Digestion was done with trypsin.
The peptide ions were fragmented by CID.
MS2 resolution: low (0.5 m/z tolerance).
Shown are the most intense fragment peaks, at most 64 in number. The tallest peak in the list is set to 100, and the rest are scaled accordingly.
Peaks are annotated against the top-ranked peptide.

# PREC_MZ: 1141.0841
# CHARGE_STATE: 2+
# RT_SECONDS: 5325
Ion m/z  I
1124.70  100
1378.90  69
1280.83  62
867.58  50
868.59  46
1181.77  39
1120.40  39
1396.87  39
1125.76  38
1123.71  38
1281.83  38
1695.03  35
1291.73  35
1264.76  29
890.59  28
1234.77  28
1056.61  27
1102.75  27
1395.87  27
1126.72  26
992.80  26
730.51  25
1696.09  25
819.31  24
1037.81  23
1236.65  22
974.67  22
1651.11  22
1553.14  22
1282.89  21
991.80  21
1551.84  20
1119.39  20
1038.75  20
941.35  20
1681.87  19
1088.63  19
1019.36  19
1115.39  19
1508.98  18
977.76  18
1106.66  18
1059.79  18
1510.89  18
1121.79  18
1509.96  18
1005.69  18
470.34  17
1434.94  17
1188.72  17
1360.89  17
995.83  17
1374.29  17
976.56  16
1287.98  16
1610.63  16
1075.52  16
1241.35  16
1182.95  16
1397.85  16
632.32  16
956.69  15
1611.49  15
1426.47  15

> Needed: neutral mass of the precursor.
2280.154 Da [(m/z − 1.00728) × 2].

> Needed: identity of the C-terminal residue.
Lysine [K].

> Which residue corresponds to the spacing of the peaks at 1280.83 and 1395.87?
Observed 115.04, residue mass 115.03, matched to aspartate (D).

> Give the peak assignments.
[(470.34, "b5-H2O"), (730.51, "y7"), (867.58, "y8"), (941.35, "y19²⁺"), (991.80, "y20²⁺"), (1037.81, "y10"), (1124.70, "y11"), (1125.76, "y11 isotope"), (1280.83, "y13"), (1281.83, "y13 isotope"), (1395.87, "y14"), (1396.87, "b15-H2O"), (1397.85, "b15-H2O isotope"), (1508.98, "y15"), (1509.96, "y15 isotope"), (1551.84, "b16"), (1695.03, "y17"), (1696.09, "y17 isotope")]

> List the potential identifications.
AVETSVGELDGVSAVHVNLEAGK
Estimated probability: 0.99